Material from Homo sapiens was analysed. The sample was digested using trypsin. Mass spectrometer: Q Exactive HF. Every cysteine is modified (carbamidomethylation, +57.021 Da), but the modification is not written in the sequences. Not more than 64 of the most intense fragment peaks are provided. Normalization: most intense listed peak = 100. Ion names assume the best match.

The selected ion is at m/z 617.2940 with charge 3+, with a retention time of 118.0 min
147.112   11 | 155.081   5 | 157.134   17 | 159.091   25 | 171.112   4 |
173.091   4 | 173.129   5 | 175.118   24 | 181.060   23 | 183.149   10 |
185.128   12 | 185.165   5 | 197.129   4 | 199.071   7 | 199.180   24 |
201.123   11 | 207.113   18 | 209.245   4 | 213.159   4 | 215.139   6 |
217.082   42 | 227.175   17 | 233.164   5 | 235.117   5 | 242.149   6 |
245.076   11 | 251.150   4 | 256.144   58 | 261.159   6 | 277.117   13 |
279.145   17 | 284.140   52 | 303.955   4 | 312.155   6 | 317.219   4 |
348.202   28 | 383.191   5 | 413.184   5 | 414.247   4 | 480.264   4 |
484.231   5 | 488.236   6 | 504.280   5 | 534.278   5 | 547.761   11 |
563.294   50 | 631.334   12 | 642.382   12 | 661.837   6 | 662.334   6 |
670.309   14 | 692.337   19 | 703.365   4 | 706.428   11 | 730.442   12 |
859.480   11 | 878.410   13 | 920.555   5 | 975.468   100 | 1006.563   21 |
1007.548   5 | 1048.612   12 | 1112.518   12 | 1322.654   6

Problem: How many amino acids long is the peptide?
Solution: Number of residues: 15.

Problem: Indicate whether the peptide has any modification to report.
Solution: Negative.

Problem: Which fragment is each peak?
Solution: y1 at 175.118 | y5 at 563.294 | y6 at 692.337 | y7 at 878.410 | y8 at 975.468 | y8^2+ at 488.236 | y9 at 1112.518 | y11 at 1322.654 | y11^2+ at 661.837 | b2 at 245.076 | y9-H2O^2+ at 547.761 | a2 at 217.082 | internal-PIH at 348.202 | internal-EPW at 413.184 | internal-WPIH at 534.278 | internal-PWPIH at 631.334 | imm. W at 159.091 | y11^2+ isotope at 662.334

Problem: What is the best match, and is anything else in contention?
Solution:
#1 DEPWPIHPWEPGSFR, firm, 99%

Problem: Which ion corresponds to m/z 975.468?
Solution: The peak at m/z 975.468 is the ion y8, which here means the last 8 residues (PWEPGSFR), charge 1+.

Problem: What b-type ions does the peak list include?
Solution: b2.

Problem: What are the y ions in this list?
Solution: y1, y5, y6, y7, y8, y9 and y11.